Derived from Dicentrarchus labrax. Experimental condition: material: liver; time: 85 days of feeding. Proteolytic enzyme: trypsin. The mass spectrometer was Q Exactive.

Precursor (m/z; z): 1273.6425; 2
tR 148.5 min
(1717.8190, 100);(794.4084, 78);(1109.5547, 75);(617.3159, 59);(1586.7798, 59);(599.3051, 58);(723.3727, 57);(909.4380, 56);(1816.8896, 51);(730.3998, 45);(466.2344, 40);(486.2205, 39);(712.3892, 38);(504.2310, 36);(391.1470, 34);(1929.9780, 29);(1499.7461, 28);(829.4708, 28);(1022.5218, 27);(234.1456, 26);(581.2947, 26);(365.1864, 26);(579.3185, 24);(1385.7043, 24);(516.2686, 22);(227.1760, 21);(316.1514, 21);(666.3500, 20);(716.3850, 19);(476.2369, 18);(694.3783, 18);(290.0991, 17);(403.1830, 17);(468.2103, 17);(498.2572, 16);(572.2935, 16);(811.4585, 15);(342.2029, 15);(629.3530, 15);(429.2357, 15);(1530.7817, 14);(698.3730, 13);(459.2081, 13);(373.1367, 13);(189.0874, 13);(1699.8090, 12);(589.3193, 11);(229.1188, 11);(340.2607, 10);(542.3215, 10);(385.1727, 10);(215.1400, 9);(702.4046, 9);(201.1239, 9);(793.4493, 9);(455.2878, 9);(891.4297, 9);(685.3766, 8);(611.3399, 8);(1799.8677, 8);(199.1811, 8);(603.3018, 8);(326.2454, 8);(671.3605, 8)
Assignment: TSSDLLLVMSNLYSLDAGSLTMSK (99%)
Modifications: none; Molecular formula: C109H184N26O39S2; Monoisotopic mass: 2545.2655 Da; Precursor mass error: +1.9 ppm; Share of listed intensity explained: 84%; Taxon: Dicentrarchus labrax; Residues whose order the peaks leave open: T1-S2, S3-D4, L12-Y13, S23-K24
Annotated peaks: b2 (189.0874) | int. LL-CO (199.1811) | int. SL (201.1239) | int. LT (215.1400) | int. LL (227.1760) | int. DL (229.1188) | y2 (234.1456) | int. SSD (290.0991) | int. SDL (316.1514) | int. LLV (326.2454) | int. LLL (340.2607) | int. DLL (342.2029) | y3 (365.1864) | b4-H2O (373.1367) | b4 (391.1470) | int. SSDL (403.1830) | int. SDLL (429.2357) | int. DLLL (455.2878) | y4 (466.2344) | a5 (476.2369) | b5-H2O (486.2205) | b5 (504.2310) | y5 (579.3185) | a6 (589.3193) | b6-H2O (599.3051) | b6 (617.3159) | y6 (666.3500) | a7 (702.4046) | b7-H2O (712.3892) | y7 (723.3727) | b7 (730.3998) | y8 (794.4084) | b8-H2O (811.4585) | b8 (829.4708) | y9-H2O (891.4297) | y9 (909.4380) | y10 (1022.5218) | y11 (1109.5547) | y13 (1385.7043) | y14 (1499.7461) | y15 (1586.7798) | y16-H2O (1699.8090) | y16 (1717.8190) | y17-NH3 (1799.8677) | y17 (1816.8896) | y18 (1929.9780)